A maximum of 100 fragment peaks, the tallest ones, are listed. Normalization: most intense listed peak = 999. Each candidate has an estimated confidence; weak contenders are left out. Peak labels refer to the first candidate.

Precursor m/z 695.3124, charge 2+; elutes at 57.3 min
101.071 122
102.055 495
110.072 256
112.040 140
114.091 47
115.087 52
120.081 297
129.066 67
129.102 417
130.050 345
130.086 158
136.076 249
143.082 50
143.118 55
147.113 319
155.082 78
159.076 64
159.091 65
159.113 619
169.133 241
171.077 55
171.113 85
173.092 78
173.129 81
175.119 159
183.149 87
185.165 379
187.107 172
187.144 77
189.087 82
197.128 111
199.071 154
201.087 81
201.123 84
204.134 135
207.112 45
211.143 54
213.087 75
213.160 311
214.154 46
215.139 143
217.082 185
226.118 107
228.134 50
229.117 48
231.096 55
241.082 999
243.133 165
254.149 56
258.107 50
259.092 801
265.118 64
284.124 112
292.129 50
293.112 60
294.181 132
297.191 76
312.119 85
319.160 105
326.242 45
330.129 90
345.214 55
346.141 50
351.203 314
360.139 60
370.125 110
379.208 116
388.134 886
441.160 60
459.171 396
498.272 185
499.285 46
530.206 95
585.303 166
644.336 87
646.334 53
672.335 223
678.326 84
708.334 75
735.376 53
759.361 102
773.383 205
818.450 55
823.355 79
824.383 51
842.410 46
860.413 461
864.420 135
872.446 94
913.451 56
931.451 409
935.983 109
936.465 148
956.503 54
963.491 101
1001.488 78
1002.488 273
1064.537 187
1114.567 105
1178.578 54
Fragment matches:
241.082	b2-H2O
388.134	b3
259.092	b2
102.055	a1
860.413	y8
129.102	y1-H2O
931.451	y9
459.171	b4
130.050	b1
147.113	y1
351.203	y3
120.081	F immonium
1002.488	y10
672.335	y6
773.383	y7
498.272	y4
585.303	y5
130.086	y1-NH3
294.181	y2
370.125	b3-H2O
530.206	b5
330.129	internal-EEA
312.119	internal-EEA-H2O
189.087	internal-ST
201.087	internal-EA
173.092	internal-EA-CO
159.076	internal-AS
441.160	b4-H2O
360.139	a3
171.077	internal-ST-H2O
231.096	a2
115.087	internal-AA-CO
143.082	internal-AA
292.129	internal-SFG
842.410	y8-H2O
Possible peptides: {"(ac)-SEEAASTSSFGFK": "confident, 99%"}
Monoisotopic mass: 1388.6096 Da
Share of listed intensity explained: 54%
Cleavages seen: 12 of 12
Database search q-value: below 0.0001
Stretches of unproven order: none

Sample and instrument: The sample was prepared from Drosophila melanogaster. Digestion of the proteins employed trypsin. Instrument = Q Exactive; fragmentation = HCD.